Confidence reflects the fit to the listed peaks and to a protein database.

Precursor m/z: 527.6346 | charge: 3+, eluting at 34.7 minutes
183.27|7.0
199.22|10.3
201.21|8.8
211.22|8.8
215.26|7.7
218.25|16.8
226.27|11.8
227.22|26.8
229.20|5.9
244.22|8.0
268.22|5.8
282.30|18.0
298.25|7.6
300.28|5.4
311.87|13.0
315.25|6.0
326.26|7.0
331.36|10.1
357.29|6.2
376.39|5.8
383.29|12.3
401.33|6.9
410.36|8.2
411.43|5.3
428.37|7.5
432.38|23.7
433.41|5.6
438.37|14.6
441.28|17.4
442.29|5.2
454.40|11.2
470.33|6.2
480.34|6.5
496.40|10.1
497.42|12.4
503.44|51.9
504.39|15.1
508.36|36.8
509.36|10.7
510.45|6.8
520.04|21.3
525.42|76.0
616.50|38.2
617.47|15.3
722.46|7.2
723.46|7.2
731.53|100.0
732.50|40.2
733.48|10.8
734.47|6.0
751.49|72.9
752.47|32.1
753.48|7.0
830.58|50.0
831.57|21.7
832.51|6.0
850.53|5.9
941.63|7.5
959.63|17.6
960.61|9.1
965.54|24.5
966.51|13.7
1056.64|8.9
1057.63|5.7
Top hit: DKPLAPEVDLATIAK 99%
Calculated mass: 1579.8821 Da
Precursor error: -0.1 ppm
Bonds covered: 11 of 14
Precursor neutral mass: 1579.882 Da
Fragment annotation: y2-NH3 = 201.21; y2 = 218.25; b2-H2O = 226.27; b2-NH3 = 227.22; b2 = 244.22; b6(2+) = 311.87; y3 = 331.36; y7-H2O(2+) = 357.29; b7(2+) = 376.39; y4 = 432.38; y4 13C = 433.41; b4 = 454.40; y9(2+) = 480.34; a5 = 497.42; y5 = 503.44; y5 13C = 504.39; b5-NH3 = 508.36; b5-NH3 13C = 509.36; y10-H2O(2+) = 520.04; b5 = 525.42; y6 = 616.50; y6 13C = 617.47; y7 = 731.53; y7 13C = 732.50; b7 = 751.49; b7 13C = 752.47; y8 = 830.58; y8 13C = 831.57; b8 = 850.53; y9-H2O = 941.63; y9 = 959.63; y9 13C = 960.61; b9 = 965.54; b9 13C = 966.51; y10 = 1056.64; y10 13C = 1057.63

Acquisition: Conditions of this sample: organism: enrichment culture (Acetobacterium wieringae and Comamonas sp.); material: cells; medium: H2/bicarbonate minimal medium; treatment: no isoprene; time: 10 days. Digestion: trypsin. The instrument in this experiment was Orbitrap Fusion Lumos; ions were fragmented by HCD. Fragment masses are of low resolution, good to about 0.5 m/z.